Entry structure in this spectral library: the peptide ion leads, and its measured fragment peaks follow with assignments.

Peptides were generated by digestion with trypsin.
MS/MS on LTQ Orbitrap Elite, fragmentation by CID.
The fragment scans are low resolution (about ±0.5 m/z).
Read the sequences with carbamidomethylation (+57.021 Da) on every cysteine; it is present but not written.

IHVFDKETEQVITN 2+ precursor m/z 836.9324
251.13 81 b2+
350.20 157 b3+
389.31 91
390.24 99
447.27 141
448.25 239
449.31 76
504.25 100
505.31 112
531.32 85 y9++
532.27 97
533.31 141
559.26 75
576.27 77
577.27 163
605.52 77 b10-H2O++
612.47 101 b5+
614.51 274 b10++
618.39 138
641.55 81
646.32 118
650.04 192
655.08 247
655.92 99
662.43 81 y11++
664.02 999 b11++
664.98 144
671.07 174
672.31 74
681.58 92
689.44 81
690.55 118
691.48 95
698.52 93
702.54 88
705.54 135
706.56 207
711.64 232
714.56 222
720.57 793 b12++
721.45 104
740.34 97 b6+
748.17 78
757.30 80
761.83 167
762.56 203
771.11 786 b13++
772.14 94
773.04 117
784.44 83
792.11 76
793.23 99
797.59 77
805.61 90
806.55 152
970.52 75 b8+
1099.55 102 b9+
1227.73 111 b10+
1228.69 79 b10+ iso1
1326.77 249 b11+
1327.73 156 b11+ iso1
1422.77 122 y12+
1439.79 245 b12+
1440.82 93 b12+ iso1
Match confidence: near certain